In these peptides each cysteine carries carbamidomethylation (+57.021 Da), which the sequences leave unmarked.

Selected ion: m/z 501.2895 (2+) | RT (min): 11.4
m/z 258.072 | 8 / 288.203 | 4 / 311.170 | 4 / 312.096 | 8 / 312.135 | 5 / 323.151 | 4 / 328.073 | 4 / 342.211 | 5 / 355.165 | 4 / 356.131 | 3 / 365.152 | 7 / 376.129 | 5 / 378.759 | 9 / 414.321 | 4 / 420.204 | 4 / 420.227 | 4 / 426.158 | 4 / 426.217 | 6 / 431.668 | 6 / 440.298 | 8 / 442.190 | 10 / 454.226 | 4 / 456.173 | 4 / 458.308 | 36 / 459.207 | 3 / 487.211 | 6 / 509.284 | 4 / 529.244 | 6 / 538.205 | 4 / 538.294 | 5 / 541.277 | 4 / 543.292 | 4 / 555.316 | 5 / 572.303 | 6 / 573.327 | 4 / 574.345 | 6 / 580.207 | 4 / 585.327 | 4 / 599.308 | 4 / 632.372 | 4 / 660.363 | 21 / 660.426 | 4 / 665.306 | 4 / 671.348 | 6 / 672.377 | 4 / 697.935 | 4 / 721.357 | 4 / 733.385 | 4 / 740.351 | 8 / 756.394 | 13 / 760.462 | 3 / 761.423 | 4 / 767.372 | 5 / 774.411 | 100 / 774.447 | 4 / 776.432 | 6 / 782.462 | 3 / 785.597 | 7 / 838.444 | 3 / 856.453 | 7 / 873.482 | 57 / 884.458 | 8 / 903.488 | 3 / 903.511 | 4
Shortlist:
1. KVNSDGLLR [secure]
PTMs: none; Elemental formula: C42H76N14O14; Calculated monoisotopic mass: 1000.5665 Da; Bonds covered: 6 of 8
Identified fragments:
774.41	y7
873.48	y8
458.31	y4
660.36	y6
756.39	y7-H2O
440.30	y4-H2O
856.45	y8-NH3
555.32	y5-H2O
342.21	b3
573.33	y5
288.20	y2

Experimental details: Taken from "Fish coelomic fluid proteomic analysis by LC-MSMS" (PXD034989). Cleaved with trypsin. Acquired on timsTOF Pro.